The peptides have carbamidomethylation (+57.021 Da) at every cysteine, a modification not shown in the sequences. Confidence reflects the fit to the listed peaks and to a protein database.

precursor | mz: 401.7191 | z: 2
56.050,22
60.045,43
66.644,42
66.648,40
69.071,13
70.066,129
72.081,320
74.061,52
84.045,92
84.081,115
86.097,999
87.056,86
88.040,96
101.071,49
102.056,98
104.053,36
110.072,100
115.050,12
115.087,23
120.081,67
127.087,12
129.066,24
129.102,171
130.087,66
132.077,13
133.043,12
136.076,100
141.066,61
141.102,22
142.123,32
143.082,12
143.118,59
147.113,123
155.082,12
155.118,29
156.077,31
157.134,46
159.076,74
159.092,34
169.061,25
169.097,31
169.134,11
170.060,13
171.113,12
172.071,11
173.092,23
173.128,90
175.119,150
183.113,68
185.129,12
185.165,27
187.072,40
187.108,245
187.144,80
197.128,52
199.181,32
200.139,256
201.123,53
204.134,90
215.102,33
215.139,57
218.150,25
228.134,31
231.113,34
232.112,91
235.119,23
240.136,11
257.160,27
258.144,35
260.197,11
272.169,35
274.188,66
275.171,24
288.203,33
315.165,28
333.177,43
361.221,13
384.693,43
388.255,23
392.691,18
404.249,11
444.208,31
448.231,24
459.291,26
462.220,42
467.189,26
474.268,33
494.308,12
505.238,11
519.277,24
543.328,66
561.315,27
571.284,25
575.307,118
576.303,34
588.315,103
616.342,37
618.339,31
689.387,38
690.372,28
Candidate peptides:
1. NIIEEGK (0.99)
Modifications: none
Monoisotopic mass: 801.4232 Da
Precursor error: +0.5 ppm
Backbone bonds with an ion: 5 of 6
From protein: Ubiquitin fusion degradation protein 1 (GL50803_003994, A8BKE5)
Location: 59-65
Protein's organism: Giardia intestinalis
Measured neutral mass: 801.424 Da
Stretches of unproven order: N1-I2
Marked peaks:
m/z 84.045: Imm-E-H2O
m/z 84.081: Imm-K-NH3
m/z 86.097: Imm-L/I
m/z 87.056: a1
m/z 102.056: Imm-E
m/z 129.102: y1-H2O
m/z 130.087: y1-NH3
m/z 147.113: y1
m/z 187.108: y2-NH3
m/z 200.139: a2
m/z 204.134: y2
m/z 228.134: b2
m/z 315.165: y3-H2O
m/z 333.177: y3
m/z 444.208: y4-H2O
m/z 462.220: y4
m/z 575.307: y5

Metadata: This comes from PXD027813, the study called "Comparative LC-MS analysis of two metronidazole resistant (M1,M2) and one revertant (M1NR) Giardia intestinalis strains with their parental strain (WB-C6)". The sample comes from Giardia lamblia ATCC 50803. Experimental condition: material: trophozoite cells; medium: TYI-S-33; strain: WB-C6; genotype: parental, metronidazole sensitive. For digestion, trypsin was used. Run on Q Exactive Plus, fragmented with HCD.